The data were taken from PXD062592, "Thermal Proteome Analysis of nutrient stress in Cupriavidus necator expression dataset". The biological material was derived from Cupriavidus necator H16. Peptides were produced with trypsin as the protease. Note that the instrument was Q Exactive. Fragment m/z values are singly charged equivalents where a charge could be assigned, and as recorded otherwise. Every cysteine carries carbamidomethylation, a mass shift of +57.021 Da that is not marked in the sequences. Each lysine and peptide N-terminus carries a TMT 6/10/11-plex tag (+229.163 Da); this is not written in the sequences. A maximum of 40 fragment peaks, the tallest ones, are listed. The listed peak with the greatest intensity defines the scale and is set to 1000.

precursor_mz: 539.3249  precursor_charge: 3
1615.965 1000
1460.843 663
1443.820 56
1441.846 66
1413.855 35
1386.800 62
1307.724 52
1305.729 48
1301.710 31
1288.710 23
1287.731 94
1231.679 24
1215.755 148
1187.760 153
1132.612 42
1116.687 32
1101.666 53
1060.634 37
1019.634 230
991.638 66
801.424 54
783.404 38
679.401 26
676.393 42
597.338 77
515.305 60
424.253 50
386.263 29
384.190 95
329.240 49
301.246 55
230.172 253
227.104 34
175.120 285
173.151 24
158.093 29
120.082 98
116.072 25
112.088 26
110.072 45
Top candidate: VGEFKPVPER - high, 99%
Modifications: only the fixed ones
Chemical formula: C69[13C]8H124N16[15N]2O19
Precursor mass error: +1.8 ppm
Explained intensity: 68%
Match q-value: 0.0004
Protein match: Cytochrome b (qcrB, Q0K6A6)
Residues: 452-461
Species: Cupriavidus necator
Neutral mass: 1614.953 Da
Order not fixed by the main ion series: F4-K5, P8-E9
Peak identities: 175.120 y1; 597.338 y5; 1101.666 y7; 1287.731 y9; 329.240 b1; 386.263 b2; 515.305 b3; 1019.634 b5; 1116.687 b6; 1215.755 b7; 1441.846 b9; 158.093 y1-NH3; 384.190 y3-NH3; 301.246 a1; 991.638 a5; 1187.760 a7; 1413.855 a9; 1615.965 prec; 112.088 R-NH3 immonium; 120.082 F immonium; 230.172 cleaved tag